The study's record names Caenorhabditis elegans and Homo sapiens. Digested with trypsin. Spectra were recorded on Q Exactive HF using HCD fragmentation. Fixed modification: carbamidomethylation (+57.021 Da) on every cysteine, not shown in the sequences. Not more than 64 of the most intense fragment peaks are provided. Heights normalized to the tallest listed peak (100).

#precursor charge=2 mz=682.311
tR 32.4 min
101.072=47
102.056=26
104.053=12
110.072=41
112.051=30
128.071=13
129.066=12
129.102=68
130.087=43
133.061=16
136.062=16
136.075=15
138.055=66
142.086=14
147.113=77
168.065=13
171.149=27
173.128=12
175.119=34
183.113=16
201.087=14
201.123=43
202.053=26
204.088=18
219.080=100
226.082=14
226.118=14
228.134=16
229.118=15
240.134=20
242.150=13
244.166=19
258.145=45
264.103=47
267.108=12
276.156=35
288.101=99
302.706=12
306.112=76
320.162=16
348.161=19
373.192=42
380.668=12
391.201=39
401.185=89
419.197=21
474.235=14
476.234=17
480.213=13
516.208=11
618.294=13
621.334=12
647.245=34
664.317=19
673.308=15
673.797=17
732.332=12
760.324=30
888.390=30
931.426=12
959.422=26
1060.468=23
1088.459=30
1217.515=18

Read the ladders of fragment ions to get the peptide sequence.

Precursor at m/z 682.311 and 2+, hence neutral mass 1362.607 Da.

y ions in order from the C-terminus, measured from water plus a proton (19.018):
y1 147.113: +128.095 = K
y2 276.156: +129.043 = E
y4 476.234: +200.078 = a gap consistent with A + E
MH+ minus the last y ion: 887.38 = residues not identified by this step

Reading from the N-terminal end, the b series starts at a proton (1.007):
b 516.208: +515.201 = residues not identified by this step
b 647.245: +131.037 = M
b 760.324: +113.079 = L/I
b 888.390: +128.066 = Q
b 959.422: +71.032 = A
b 1088.459: +129.037 = E
b 1217.515: +129.056 = E
Gap from the last b ion to MH+ - H2O: 128.09 = K

These steps get as far as [515.201]MLQAEEK, leaving the gaps open. Read L as L or I.

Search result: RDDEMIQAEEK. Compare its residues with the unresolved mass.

515.201 = RDDE (calculated 515.198)
Calculated mass 1362.609 Da; observed 1362.607 Da.

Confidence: 99%
Marked peaks:
| m/z | ion |
|---|---|
| 147.113 | y1 |
| 276.156 | y2 |
| 476.234 | y4 |
| 516.208 | b4 |
| 647.245 | b5 |
| 760.324 | b6 |
| 380.668 | b6++ |
| 888.390 | b7 |
| 959.422 | b8 |
| 480.213 | b8++ |
| 1088.459 | b9 |
| 1217.515 | b10 |
| 129.102 | y1-H2O |
| 130.087 | y1-NH3 |
| 258.145 | y2-H2O |
| 732.332 | a6 |
| 931.426 | a8 |
| 1060.468 | a9 |
| 673.308 | precursor-H2O++ |
| 673.797 | precursor-NH3++ |
| 373.192 | internal MIQ |
| 101.072 | Imm-Q |
| 102.056 | Imm-E |
| 104.053 | Imm-M |